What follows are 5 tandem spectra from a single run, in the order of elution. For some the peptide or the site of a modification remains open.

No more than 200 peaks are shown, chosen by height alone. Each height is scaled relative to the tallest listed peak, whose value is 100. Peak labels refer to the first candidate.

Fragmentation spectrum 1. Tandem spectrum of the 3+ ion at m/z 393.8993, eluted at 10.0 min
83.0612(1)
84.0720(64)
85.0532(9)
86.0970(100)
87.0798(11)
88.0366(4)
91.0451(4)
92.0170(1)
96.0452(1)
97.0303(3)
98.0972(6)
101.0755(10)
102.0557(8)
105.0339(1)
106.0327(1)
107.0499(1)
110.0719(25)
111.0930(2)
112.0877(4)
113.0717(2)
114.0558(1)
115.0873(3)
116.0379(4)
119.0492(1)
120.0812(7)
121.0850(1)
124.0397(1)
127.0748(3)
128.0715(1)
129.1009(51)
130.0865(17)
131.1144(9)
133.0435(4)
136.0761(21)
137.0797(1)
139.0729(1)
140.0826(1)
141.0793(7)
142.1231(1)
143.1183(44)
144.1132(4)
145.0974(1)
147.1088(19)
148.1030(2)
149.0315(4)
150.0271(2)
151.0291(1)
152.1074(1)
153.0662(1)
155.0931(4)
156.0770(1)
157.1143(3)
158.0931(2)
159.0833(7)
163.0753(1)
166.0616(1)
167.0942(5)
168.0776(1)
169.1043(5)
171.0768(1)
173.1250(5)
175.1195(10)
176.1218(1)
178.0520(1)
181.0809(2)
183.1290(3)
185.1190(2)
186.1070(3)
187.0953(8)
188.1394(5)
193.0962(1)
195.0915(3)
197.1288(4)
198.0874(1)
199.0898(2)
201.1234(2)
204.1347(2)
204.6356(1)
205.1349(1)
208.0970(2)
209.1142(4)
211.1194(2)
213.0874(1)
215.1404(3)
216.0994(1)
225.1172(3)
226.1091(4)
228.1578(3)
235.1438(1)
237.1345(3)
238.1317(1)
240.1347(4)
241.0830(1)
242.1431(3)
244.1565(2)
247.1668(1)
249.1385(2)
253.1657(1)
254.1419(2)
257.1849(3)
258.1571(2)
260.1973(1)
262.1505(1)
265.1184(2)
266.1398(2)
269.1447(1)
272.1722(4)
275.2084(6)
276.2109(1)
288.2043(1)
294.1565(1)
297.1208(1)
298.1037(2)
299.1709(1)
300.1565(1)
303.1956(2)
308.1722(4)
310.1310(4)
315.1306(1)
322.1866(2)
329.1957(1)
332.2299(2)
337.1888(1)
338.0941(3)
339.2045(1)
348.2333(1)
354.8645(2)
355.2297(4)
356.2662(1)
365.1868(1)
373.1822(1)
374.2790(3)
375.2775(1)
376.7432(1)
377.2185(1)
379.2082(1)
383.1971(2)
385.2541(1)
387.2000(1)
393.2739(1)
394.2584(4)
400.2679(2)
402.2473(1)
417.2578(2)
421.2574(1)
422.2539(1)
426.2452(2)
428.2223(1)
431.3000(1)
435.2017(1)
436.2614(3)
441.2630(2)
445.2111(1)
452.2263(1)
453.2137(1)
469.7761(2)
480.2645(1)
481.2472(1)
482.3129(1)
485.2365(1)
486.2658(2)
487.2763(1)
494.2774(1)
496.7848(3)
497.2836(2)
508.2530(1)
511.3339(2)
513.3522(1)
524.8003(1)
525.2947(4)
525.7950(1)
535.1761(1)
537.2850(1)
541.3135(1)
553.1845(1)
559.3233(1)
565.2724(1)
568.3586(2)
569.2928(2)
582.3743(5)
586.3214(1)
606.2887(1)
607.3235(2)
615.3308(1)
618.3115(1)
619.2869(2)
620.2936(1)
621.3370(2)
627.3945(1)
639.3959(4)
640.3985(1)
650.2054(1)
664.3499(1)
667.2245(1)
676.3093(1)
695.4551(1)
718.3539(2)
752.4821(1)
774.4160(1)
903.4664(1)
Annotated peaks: 86.0970 -> imm(L/I); 102.0557 -> imm(E); 110.0719 -> imm(H); 129.1009 -> y1-H2O; 130.0865 -> y1-NH3; 143.1183 -> a1; 275.2084 -> y2; 276.2109 -> y2 isotope; 297.1208 -> QGE-H2O internal; 299.1709 -> b2; 300.1565 -> GEI internal; 308.1722 -> AHV internal; 315.1306 -> QGE internal; 322.1866 -> IAH internal; 348.2333 -> y6++; 356.2662 -> y3-H2O; 374.2790 -> y3; 421.2574 -> IAHV internal; 441.2630 -> y8++; 485.2365 -> b4; 496.7848 -> y9-NH3++; 497.2836 -> y9-NH3++ isotope; 511.3339 -> y4; 582.3743 -> y5; 695.4551 -> y6
First choice: [Carbamidomethyl]-LQGEIAHVKK
Posterior probability: 0.30
Alternative assignments: LQGEIAH[Carbamidomethyl]VKK, probability 0.30; LQGE[Carbamidomethyl]IAHVKK, probability 0.10
The doubt is over which residue is modified.

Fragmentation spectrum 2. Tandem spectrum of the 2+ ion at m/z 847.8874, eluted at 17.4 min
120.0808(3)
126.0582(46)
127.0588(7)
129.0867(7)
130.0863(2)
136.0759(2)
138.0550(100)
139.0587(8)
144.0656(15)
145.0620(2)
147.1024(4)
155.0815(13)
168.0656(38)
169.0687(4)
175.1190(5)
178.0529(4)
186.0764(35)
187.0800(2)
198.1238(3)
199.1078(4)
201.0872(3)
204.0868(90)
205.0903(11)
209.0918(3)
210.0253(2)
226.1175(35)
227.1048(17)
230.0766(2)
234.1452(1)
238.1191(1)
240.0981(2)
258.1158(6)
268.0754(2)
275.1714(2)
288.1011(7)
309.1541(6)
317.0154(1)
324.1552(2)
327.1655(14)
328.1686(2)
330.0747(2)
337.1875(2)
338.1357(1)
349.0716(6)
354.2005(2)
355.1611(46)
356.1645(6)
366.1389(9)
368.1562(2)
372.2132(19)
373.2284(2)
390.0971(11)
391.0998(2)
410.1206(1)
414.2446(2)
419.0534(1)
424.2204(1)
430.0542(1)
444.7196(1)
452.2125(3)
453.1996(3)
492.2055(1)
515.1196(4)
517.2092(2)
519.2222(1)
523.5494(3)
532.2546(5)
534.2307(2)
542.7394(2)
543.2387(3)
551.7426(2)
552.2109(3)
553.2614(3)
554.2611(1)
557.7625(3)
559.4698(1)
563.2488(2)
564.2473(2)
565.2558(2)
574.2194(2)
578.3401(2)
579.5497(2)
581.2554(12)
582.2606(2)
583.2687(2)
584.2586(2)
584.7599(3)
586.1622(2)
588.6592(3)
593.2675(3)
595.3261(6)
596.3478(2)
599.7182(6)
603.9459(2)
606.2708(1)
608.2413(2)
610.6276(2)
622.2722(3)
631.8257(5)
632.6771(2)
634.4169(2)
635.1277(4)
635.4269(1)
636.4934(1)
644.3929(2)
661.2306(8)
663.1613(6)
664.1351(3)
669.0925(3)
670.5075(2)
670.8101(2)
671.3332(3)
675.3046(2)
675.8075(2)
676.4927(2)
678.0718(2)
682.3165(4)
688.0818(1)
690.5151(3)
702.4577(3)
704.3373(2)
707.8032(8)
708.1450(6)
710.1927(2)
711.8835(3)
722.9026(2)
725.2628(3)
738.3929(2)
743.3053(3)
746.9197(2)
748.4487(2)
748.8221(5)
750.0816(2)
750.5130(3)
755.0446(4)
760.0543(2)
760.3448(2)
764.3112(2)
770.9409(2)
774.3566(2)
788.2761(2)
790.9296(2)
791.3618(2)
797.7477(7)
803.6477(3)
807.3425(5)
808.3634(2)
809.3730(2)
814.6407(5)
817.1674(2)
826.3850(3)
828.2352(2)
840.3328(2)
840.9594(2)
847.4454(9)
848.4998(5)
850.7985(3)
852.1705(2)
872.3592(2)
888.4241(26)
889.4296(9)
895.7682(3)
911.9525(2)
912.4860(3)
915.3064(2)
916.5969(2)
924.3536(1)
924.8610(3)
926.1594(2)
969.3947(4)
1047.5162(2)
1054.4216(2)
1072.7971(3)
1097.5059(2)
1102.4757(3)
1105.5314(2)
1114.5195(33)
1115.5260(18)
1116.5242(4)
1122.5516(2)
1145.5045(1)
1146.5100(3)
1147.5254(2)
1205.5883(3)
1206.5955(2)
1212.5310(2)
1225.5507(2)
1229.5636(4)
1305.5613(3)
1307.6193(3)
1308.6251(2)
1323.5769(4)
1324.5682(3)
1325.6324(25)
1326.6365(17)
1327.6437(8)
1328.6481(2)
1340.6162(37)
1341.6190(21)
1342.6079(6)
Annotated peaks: 130.0863 -> y1-NH3; 155.0815 -> b2; 198.1238 -> a3; 226.1175 -> b3; 275.1714 -> y2; 324.1552 -> PEP internal; 327.1655 -> a4; 328.1686 -> a4 isotope; 355.1611 -> b4; 356.1645 -> b4 isotope; 424.2204 -> a5; 444.7196 -> y8++; 452.2125 -> b5; 453.1996 -> EPEP internal; 517.2092 -> PSTAC[Carbamidomethyl] internal; 532.2546 -> y4; 553.2614 -> a6; 554.2611 -> a6 isotope; 557.7625 -> y10++; 563.2488 -> b6-H2O; 581.2554 -> b6; 582.2606 -> b6 isotope; 583.2687 -> PEPSTA internal; 670.8101 -> y12++; 704.3373 -> y6; 888.4241 -> y8; 889.4296 -> y8 isotope; 1114.5195 -> y10; 1115.5260 -> y10 isotope; 1116.5242 -> y10 2nd isotope; 1145.5045 -> b12-H2O; 1225.5507 -> y11-H2O; 1340.6162 -> y12; 1341.6190 -> y12 isotope
First choice: PGAEPEPEPSTAC[Carbamidomethyl]PQK
Posterior probability: 0.99
Modified residues: carbamidomethylation on C13; Molecular formula: C71H111N19O27S; Error: -0.9 ppm; Cleavages seen: 9 of 15; Order not shown by the fragments: P1-G2, P7-E8, P9-S10, T11-A12, C13-P14, Q15-K16

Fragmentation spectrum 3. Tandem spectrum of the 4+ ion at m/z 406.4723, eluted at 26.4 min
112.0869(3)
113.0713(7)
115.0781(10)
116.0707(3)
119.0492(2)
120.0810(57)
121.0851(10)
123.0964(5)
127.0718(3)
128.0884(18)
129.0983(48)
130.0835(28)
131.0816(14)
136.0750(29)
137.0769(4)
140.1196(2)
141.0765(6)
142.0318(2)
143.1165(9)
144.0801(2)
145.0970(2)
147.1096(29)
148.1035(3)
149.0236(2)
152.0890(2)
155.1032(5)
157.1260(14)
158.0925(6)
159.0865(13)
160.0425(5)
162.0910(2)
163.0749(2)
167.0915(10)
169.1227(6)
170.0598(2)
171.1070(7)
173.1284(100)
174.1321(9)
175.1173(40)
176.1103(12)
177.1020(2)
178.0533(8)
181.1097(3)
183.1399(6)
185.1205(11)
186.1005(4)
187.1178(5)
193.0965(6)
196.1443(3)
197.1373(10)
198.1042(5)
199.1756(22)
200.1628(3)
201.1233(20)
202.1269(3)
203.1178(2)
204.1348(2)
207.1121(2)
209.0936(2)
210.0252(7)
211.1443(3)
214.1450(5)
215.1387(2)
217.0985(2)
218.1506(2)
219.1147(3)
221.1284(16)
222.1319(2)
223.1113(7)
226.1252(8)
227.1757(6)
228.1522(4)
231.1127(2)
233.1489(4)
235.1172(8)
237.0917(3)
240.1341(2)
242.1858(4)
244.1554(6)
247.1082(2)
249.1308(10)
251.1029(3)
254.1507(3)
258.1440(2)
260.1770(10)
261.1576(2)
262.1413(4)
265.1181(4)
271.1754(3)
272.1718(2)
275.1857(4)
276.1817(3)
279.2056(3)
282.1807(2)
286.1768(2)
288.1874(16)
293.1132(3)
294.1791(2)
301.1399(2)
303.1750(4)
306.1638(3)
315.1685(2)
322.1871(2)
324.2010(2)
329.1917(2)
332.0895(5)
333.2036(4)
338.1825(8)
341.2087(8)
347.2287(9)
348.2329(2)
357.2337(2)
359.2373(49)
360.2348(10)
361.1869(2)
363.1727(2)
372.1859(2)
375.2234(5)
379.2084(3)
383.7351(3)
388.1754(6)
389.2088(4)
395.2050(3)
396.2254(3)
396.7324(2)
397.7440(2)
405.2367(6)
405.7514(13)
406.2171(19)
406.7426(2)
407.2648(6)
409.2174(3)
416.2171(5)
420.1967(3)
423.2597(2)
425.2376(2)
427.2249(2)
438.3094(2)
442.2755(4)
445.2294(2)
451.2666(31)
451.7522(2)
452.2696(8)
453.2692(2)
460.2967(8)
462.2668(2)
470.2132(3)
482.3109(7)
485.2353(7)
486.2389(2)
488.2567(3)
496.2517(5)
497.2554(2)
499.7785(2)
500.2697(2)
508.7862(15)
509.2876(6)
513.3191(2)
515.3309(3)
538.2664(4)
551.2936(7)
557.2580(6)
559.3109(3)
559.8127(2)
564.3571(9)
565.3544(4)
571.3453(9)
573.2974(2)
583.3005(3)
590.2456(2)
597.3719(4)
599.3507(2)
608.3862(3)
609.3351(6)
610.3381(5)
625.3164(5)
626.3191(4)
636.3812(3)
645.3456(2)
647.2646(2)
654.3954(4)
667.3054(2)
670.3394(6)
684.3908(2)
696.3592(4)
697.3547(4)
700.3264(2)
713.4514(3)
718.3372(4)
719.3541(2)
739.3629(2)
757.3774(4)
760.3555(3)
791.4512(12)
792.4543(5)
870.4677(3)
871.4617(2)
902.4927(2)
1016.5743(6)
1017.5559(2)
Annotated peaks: 120.0810 -> imm(F); 121.0851 -> imm(F) isotope; 173.1284 -> a2; 174.1321 -> a2 isotope; 201.1233 -> b2; 202.1269 -> b2 isotope; 240.1341 -> b3-H2O; 242.1858 -> y2-H2O; 258.1440 -> b3; 338.1825 -> HIS internal; 347.2287 -> y3; 348.2329 -> y3 isotope; 396.2254 -> y6++; 420.1967 -> PQH[Carbamidomethyl] internal; 445.2294 -> H[Carbamidomethyl]HI internal; 451.2666 -> HISL internal; 452.2696 -> HISL internal isotope; 453.2692 -> HISL internal 2nd isotope; 499.7785 -> y8-H2O++; 500.2697 -> y8-NH3++; 508.7862 -> y8++; 509.2876 -> y8++ isotope; 557.2580 -> PQH[Carbamidomethyl]H internal; 559.3109 -> y9++; 559.8127 -> y9++ isotope; 597.3719 -> y5; 670.3394 -> PQH[Carbamidomethyl]HI internal; 757.3774 -> PQH[Carbamidomethyl]HIS internal; 791.4512 -> y6; 792.4543 -> y6 isotope; 902.4927 -> y7-NH3
First choice: SLGTFTPQH[Carbamidomethyl]HISLK
Posterior probability: 0.25
Alternative assignments: SLGTFTPQHH[Carbamidomethyl]ISLK, probability 0.15
The doubt is over which residue is modified.

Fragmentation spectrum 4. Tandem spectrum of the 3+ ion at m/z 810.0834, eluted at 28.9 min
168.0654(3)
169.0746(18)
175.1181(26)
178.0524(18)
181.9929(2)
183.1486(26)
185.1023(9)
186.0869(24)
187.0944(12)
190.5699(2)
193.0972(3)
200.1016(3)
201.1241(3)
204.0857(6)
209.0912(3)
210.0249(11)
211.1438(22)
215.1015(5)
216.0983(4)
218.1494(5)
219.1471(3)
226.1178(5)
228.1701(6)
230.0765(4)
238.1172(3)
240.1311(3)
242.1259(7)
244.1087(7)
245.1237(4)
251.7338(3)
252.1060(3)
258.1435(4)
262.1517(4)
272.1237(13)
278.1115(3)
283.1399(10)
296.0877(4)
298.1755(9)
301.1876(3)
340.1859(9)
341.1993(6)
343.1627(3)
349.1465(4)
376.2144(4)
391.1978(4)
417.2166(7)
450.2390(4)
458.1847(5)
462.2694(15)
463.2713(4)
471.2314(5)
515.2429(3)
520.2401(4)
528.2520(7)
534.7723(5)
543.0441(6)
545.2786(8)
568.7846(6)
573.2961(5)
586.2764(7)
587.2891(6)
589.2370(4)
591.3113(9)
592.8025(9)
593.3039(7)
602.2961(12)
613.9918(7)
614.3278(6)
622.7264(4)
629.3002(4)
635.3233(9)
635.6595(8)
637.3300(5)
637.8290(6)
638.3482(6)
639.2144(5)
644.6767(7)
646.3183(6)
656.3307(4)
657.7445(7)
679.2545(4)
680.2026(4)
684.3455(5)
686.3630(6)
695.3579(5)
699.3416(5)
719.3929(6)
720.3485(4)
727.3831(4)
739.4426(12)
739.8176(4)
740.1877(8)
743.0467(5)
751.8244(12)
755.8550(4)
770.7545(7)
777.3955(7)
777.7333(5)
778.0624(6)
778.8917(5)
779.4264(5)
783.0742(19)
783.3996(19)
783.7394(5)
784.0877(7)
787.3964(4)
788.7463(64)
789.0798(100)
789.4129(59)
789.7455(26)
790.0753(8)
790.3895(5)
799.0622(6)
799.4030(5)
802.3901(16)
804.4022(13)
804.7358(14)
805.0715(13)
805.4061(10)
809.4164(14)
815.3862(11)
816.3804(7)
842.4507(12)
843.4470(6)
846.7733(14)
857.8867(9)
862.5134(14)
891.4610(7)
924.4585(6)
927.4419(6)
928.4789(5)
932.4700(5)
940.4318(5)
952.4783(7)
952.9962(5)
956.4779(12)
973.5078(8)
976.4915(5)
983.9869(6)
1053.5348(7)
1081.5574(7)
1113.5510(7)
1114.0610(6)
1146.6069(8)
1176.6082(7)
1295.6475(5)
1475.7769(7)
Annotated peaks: nothing assigned
First choice: no peptide assigned

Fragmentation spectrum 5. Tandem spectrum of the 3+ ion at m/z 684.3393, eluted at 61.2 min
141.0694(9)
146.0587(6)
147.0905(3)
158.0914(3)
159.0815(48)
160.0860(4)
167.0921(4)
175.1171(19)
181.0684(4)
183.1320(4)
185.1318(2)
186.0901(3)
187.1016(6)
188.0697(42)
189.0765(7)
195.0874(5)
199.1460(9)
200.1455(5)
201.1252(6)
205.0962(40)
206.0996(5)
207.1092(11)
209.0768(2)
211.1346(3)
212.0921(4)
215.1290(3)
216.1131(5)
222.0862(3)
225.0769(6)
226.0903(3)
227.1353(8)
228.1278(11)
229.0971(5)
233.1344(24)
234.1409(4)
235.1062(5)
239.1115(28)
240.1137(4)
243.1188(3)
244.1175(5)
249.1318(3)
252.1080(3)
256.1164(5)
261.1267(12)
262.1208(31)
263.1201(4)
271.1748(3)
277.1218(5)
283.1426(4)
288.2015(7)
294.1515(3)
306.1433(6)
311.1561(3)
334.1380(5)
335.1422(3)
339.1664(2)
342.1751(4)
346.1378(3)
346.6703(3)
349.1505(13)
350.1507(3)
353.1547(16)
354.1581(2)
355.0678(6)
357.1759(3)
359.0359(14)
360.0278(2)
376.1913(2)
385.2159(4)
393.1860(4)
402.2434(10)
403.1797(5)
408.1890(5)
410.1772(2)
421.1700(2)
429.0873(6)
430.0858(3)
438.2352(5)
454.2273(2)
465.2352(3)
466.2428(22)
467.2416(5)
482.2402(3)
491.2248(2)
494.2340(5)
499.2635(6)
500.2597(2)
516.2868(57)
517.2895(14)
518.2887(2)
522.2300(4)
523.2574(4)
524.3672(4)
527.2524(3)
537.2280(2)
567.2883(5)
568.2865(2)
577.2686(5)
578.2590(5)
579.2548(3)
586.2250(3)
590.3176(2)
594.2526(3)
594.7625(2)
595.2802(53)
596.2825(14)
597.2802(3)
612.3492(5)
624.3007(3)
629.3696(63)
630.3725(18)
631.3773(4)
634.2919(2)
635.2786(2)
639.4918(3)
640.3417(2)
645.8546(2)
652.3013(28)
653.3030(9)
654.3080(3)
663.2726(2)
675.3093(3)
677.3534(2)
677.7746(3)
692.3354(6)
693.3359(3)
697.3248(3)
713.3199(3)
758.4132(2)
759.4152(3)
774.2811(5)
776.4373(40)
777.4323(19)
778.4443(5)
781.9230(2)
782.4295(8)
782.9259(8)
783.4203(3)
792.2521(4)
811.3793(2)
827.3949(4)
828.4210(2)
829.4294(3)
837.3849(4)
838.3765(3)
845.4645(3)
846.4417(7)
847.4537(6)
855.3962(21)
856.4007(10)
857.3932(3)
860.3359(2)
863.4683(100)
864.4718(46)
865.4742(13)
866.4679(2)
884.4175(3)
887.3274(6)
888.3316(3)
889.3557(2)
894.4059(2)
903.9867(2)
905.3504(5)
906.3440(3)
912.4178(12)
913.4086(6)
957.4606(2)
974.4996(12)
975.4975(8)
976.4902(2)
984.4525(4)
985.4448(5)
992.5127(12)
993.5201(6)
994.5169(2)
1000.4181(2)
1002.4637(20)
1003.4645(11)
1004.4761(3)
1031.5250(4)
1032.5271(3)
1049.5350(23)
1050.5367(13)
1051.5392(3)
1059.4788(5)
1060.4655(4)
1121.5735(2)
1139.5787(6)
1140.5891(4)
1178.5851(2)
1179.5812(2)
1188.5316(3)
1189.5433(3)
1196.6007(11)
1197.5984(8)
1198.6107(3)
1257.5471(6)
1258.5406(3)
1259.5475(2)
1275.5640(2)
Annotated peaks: 158.0914 -> y1-NH3; 175.1171 -> y1; 235.1062 -> SF internal; 239.1115 -> b2; 240.1137 -> b2 isotope; 252.1080 -> HN internal; 271.1748 -> y2-NH3; 288.2015 -> y2; 306.1433 -> FE[Carbamidomethyl]-CO internal; 334.1380 -> FE[Carbamidomethyl] internal; 339.1664 -> NLE-H2O internal; 342.1751 -> INN internal; 346.6703 -> b6++; 353.1547 -> b3; 354.1581 -> b3 isotope; 357.1759 -> NLE internal; 385.2159 -> y3-NH3; 402.2434 -> y3; 408.1890 -> PYF internal; 421.1700 -> FE[Carbamidomethyl]S internal; 454.2273 -> NLEP internal; 466.2428 -> b4; 467.2416 -> b4 isotope; 494.2340 -> HNLE internal; 499.2635 -> y4-NH3; 516.2868 -> y4; 517.2895 -> y4 isotope; 518.2887 -> y4 2nd isotope; 537.2280 -> EPYF internal; 567.2883 -> a5; 568.2865 -> a5 isotope; 577.2686 -> b5-H2O; 578.2590 -> b5-NH3; 594.2526 -> PYFE[Carbamidomethyl] internal; 594.7625 -> b9++; 595.2802 -> b5; 596.2825 -> b5 isotope; 597.2802 -> b5 2nd isotope; 612.3492 -> y5-NH3; 629.3696 -> y5; 630.3725 -> y5 isotope; 631.3773 -> y5 2nd isotope; 675.3093 -> b6-NH3; 692.3354 -> b6; 693.3359 -> b6 isotope; 759.4152 -> y6-NH3; 776.4373 -> y6; 827.3949 -> a7; 837.3849 -> b7-H2O; 838.3765 -> b7-NH3; 845.4645 -> y7-H2O; 846.4417 -> y7-NH3; 855.3962 -> b7; 856.4007 -> b7 isotope; 863.4683 -> y7; 864.4718 -> y7 isotope; 865.4742 -> y7 2nd isotope; 984.4525 -> b8-H2O; 985.4448 -> b8-NH3; 1002.4637 -> b8; 1003.4645 -> b8 isotope; 1004.4761 -> b8 2nd isotope; 1031.5250 -> y8-H2O; 1032.5271 -> y8-H2O isotope; 1049.5350 -> y8; 1050.5367 -> y8 isotope; 1051.5392 -> y8 2nd isotope; 1178.5851 -> y9-H2O; 1179.5812 -> y9-NH3; 1188.5316 -> b9; 1189.5433 -> b9 isotope; 1196.6007 -> y9; 1197.5984 -> y9 isotope; 1198.6107 -> y9 2nd isotope; 1257.5471 -> b10-H2O; 1258.5406 -> b10-H2O isotope; 1259.5475 -> b10-H2O 2nd isotope; 1275.5640 -> b10
First choice: THNLEPYFE[Carbamidomethyl]SFINNLR
Posterior probability: 0.75

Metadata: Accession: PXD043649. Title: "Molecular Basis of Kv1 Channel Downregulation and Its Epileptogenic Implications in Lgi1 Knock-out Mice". The sample was sourced from Mus musculus. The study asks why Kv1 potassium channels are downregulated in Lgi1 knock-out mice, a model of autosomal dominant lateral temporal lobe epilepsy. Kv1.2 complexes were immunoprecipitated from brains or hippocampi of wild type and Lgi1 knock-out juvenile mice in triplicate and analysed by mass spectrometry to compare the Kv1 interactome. The sample: extract: anti-Kv1.2 immunoprecipitate (CHAPS-solubilised). Protein cleavage by trypsin. Instrument: Q Exactive.